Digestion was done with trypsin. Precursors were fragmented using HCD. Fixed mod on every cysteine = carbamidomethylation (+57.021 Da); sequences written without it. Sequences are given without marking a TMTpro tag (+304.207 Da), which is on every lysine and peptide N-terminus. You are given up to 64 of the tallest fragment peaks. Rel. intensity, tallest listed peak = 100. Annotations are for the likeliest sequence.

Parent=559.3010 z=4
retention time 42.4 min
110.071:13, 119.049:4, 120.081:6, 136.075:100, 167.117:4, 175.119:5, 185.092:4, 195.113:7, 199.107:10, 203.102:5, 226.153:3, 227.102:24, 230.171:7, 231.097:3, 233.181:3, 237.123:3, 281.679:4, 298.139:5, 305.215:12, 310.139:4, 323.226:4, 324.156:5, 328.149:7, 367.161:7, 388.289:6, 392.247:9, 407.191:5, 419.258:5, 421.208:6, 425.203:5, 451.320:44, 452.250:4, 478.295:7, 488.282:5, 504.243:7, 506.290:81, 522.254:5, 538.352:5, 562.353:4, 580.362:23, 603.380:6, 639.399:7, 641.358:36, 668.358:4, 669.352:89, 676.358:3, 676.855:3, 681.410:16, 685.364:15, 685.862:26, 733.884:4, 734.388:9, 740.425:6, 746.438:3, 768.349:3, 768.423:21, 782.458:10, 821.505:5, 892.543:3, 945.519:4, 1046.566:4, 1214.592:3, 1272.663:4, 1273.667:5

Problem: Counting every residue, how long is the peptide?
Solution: 14 residues in total.

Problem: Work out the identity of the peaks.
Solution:
  136.075 immonium Y
  167.117 PP-CO internal
  185.092 TT-H2O internal
  195.113 PP internal
  199.107 PE-CO internal
  203.102 TT internal
  227.102 PE internal
  231.097 ET internal
  281.679 y2-H2O++
  305.215 cleaved tag
  310.139 PET-H2O internal
  324.156 PPE internal
  328.149 PET internal
  392.247 b1
  421.208 PPPE internal
  425.203 PPET internal
  451.320 y1
  478.295 a2
  488.282 b2-H2O
  506.290 b2
  522.254 PPPET internal
  562.353 y2-H2O
  580.362 y2
  641.358 a3
  669.352 b3
  676.358 y9-H2O++
  676.855 y9-NH3++
  681.410 y3
  685.364 y9++
  733.884 y10++
  740.425 a4
  768.423 b4
  782.458 y4
  945.519 y5
  1046.566 y6
  1272.663 y8
  1273.667 y8 isotope

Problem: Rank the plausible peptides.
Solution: SNYVPPPETYTTEK
Posterior probability: 0.99
Alternative assignments: none close